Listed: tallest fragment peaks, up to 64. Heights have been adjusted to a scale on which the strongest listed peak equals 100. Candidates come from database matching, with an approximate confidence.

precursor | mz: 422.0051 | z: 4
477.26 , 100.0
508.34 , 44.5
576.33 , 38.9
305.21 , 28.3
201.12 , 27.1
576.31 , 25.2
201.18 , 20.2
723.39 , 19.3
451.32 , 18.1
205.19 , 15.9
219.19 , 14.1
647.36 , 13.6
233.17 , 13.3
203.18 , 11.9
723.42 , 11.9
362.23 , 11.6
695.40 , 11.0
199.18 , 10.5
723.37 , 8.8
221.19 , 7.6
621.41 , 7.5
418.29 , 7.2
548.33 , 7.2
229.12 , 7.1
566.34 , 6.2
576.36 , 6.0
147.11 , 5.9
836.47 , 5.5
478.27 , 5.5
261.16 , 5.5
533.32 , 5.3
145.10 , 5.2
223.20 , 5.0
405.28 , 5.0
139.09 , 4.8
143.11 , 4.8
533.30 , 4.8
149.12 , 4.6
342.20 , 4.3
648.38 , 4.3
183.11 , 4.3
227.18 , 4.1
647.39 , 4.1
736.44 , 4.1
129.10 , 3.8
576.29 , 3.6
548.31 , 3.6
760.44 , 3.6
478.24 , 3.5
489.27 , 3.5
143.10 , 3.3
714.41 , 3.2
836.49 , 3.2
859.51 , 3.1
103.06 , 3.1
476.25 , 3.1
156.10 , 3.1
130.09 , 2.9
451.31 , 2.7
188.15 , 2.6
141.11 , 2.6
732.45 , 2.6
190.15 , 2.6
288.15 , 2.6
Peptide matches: {"[+304.2054]-GDVFLLDLGK[+304.2054]": "99%"}
Mods: an iTRAQ 8-plex tag on the N-terminus and an iTRAQ 8-plex tag on K10; Elemental formula: C64[13C]14H129N17[15N]2O21; Calculated monoisotopic mass: 1684.0021 Da; Intensity explained: 46%; Bond coverage: 9 of 9; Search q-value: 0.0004
Assigned peaks:
477.26,b2
508.34,y2
576.33,b3
305.21,intact tag
723.39,b4
451.32,y1
362.23,b1
695.40,a4
621.41,y3
548.33,a3
736.44,y4
489.27,int(FLLD)
836.49,b5

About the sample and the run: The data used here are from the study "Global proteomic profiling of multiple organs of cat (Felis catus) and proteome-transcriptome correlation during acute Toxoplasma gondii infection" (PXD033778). Derived from Felis catus. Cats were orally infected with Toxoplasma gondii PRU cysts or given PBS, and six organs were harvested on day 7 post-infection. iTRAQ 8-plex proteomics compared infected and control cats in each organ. The protease here was trypsin. Analysis was carried out on TripleTOF 5600.